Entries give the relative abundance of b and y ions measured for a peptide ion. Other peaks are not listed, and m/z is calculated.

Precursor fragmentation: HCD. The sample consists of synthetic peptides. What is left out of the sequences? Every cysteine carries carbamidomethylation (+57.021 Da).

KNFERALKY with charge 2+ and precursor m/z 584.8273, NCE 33
182.081	19	y1
243.145	8	b2
310.176	25	y2
338.182	1	b5^2
373.701	1	b6^2
390.214	3	b3
430.243	8	b7^2
463.758	1	y7^2
494.297	53	y4
519.256	1	b4
520.780	6	y8^2
650.398	10	y5
675.357	5	b5
779.441	14	y6
859.478	90	b7
926.509	64	y7
987.573	10	b8
1040.552	100	y8

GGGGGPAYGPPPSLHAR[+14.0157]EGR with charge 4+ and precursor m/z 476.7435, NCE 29
115.050	4	b2
172.072	1	b3
175.119	2	y1
232.140	5	y2
286.115	4	b5
346.193	2	y9^3
378.544	16	y10^3
383.167	1	b6
410.895	31	y11^3
454.204	16	b7
470.260	4	y8^2
518.786	63	y9^2
540.286	3	y15^3
559.294	3	y16^3
567.312	100	y10^2
615.839	55	y11^2
617.268	2	b8
644.349	59	y12^2
651.815	3	b15^2
674.289	10	b9
725.881	20	y13^2
761.400	7	y14^2

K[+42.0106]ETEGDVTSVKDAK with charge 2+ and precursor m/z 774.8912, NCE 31
147.113	6	y1
218.150	29	y2
300.155	76	b2
333.177	20	y3
401.203	36	b3
461.272	33	y4
530.246	5	b4
625.317	18	y12^2
647.372	17	y6
702.294	9	b6
748.420	32	y7
847.488	22	y8
962.515	9	y9
1019.537	65	y10
1148.579	33	y11
1249.627	100	y12
1331.633	18	b12
1378.670	15	y13